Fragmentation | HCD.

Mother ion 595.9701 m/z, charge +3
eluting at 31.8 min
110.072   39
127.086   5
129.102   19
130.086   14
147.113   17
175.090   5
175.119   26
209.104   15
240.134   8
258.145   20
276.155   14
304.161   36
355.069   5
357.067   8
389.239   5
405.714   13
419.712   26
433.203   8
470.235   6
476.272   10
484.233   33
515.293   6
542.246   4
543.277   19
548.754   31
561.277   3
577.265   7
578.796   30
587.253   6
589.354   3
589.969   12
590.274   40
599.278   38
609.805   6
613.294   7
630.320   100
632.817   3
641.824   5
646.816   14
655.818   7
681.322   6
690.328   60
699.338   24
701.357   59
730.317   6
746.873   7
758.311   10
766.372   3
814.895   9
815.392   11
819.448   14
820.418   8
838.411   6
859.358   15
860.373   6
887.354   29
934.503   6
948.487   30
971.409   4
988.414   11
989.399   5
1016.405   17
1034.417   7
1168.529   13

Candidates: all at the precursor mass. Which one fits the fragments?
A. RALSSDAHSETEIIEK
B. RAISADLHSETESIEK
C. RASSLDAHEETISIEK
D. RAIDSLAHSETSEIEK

C, i.e. RASSLDAHEETISIEK.

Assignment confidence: firm
Fragment annotation:
H immonium	110.07
y1-H2O	129.10
y1-NH3	130.09
y1	147.11
internal AH	209.10
y2-H2O	258.15
y2	276.16
y3	389.24
b8^2+	419.71
y4	476.27
b9^2+	484.23
b5	515.29
y9^2+	543.28
b10^2+	548.75
y10^2+	578.80
y5	589.35
prec-H2O^3+	589.97
b11-H2O^2+	590.27
b11^2+	599.28
b6-NH3	613.29
b6	630.32
b12-H2O^2+	646.82
b12^2+	655.82
b13-H2O^2+	690.33
b13^2+	699.34
b7	701.36
b14-H2O^2+	746.87
y7	819.45
b8	838.41
y8	948.49